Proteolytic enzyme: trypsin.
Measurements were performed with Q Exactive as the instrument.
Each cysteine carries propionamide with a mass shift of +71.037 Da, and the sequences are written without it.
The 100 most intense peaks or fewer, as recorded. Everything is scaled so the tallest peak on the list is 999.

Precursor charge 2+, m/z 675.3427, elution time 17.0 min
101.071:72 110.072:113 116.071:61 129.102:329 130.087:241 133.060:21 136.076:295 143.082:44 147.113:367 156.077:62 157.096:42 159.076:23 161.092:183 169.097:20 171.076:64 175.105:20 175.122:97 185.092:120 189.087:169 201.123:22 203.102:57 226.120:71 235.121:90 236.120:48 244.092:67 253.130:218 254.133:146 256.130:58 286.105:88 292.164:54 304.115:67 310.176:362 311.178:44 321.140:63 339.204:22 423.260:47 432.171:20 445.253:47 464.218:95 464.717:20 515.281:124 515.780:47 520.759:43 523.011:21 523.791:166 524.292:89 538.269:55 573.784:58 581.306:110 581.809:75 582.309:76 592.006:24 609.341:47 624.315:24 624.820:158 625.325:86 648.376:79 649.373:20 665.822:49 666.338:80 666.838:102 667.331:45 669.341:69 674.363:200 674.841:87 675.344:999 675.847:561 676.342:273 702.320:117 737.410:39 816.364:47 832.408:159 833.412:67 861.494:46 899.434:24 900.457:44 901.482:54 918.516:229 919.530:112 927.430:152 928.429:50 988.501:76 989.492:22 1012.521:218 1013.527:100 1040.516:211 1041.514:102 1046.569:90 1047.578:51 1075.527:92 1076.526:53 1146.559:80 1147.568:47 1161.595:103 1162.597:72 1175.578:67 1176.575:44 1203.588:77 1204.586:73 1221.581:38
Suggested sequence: TSDQGGRPQIYK
Confidence: 99%
Elemental formula: C57H92N18O20 | Calculated monoisotopic mass: 1348.6735 Da | Precursor error: -2.0 ppm | Intensity explained: 70% | Bonds covered: 9 of 11 | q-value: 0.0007 | Precursor neutral mass: 1348.671 Da | Specificity: one end was not made by the enzyme | Residues whose order the peaks leave open: G6-R7, P8-Q9
Peak assignments: 675.344: precursor^2+ | 675.847: precursor^2+ isotope | 147.113: y1 | 310.176: y2 | 129.102: y1-H2O | 136.076: imm. Y | 130.087: y1-NH3 | 918.516: y8 | 1012.521: a10 | 1040.516: b10 | 161.092: a2 | 189.087: b2 | 523.791: y9^2+ | 624.820: y11^2+ | 927.430: b9 | 515.281: y9-NH3^2+ | 702.320: b7 | 581.306: y10^2+ | 1161.595: y10 | 666.838: precursor-NH3^2+ | 1041.514: b10 isotope | 1013.527: a10 isotope | 464.218: b9^2+ | 1046.569: y9 | 524.292: y9^2+ isotope | 286.105: b3-H2O | 625.325: y11^2+ isotope | 666.338: precursor-H2O^2+ | 648.376: y5 | 1203.588: b11 | 582.309: y10^2+ 2nd isotope | 581.809: y10^2+ isotope | 1204.586: b11 isotope | 1162.597: y10 isotope | 101.071: imm. Q | 226.120: PQ internal | 304.115: b3 | 1175.578: a11 | 244.092: DQ internal | 171.076: b2-H2O | 292.164: y2-H2O | 901.482: y8-NH3 | 1047.578: y9 isotope | 928.429: b9 isotope | 515.780: y9-NH3^2+ isotope | 423.260: y3 | 861.494: y7 | 1176.575: a11 isotope | 311.178: y2 isotope | 520.759: b10^2+ | 899.434: a9 | 339.204: PQI internal | 464.717: b9^2+ isotope | 432.171: b4